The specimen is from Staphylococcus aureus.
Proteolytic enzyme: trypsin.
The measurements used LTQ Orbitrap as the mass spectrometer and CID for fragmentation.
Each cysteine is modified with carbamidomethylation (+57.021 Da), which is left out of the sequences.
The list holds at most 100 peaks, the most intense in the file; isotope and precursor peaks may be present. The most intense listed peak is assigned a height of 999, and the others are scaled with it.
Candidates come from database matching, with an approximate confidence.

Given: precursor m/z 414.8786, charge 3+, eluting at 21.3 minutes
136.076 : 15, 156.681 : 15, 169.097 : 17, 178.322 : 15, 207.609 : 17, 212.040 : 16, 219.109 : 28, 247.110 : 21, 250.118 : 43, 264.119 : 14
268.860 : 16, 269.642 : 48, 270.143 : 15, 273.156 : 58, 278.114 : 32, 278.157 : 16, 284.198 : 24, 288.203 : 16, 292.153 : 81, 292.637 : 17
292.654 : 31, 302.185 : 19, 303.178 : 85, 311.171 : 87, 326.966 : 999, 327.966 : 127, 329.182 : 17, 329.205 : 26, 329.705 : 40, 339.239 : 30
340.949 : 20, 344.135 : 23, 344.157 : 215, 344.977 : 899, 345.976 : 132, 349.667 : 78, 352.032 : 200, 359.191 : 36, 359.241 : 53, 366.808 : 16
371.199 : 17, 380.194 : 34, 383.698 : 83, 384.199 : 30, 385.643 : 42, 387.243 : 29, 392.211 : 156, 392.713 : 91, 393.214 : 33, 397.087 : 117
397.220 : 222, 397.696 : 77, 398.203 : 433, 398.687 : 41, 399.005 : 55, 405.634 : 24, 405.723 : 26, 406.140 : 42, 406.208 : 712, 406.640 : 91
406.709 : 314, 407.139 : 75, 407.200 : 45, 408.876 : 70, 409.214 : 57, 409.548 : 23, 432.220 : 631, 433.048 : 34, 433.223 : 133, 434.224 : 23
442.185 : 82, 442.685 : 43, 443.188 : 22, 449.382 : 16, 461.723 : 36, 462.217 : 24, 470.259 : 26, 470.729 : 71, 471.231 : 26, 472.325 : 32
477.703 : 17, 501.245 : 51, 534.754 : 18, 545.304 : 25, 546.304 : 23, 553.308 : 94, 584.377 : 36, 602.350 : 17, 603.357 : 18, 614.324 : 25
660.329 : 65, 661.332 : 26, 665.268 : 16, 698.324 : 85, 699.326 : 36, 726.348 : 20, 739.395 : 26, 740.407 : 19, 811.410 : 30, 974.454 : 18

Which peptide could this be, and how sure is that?
FHGLQDIEQR
Confidence: 95%

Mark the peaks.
[(207.609, "y3-H2O++"), (273.156, "y4++"), (292.153, "b5++"), (292.654, "b5++ isotope"), (303.178, "y2+"), (349.667, "b6++"), (397.696, "b7-NH3++"), (406.208, "b7++"), (406.709, "b7++ isotope"), (408.876, "precursor-H2O+++"), (409.214, "precursor-H2O+++ isotope"), (409.548, "precursor-H2O+++ 2nd isotope"), (432.220, "y3+"), (433.223, "y3+ isotope"), (434.224, "y3+ 2nd isotope"), (461.723, "b8-H2O++"), (462.217, "b8-NH3++"), (470.259, "int(LQDI)"), (470.729, "b8++"), (471.231, "b8++ isotope"), (534.754, "b9++"), (545.304, "y4+"), (660.329, "y5+"), (661.332, "y5+ isotope"), (698.324, "b6+"), (699.326, "b6+ isotope"), (811.410, "b7+")]

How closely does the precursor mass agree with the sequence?
-1.1 ppm, based on a calculated m/z of 414.8790.

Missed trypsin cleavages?
No.

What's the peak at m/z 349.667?
m/z 349.667 = b6++; the first 6 residues (FHGLQD), charge 2+.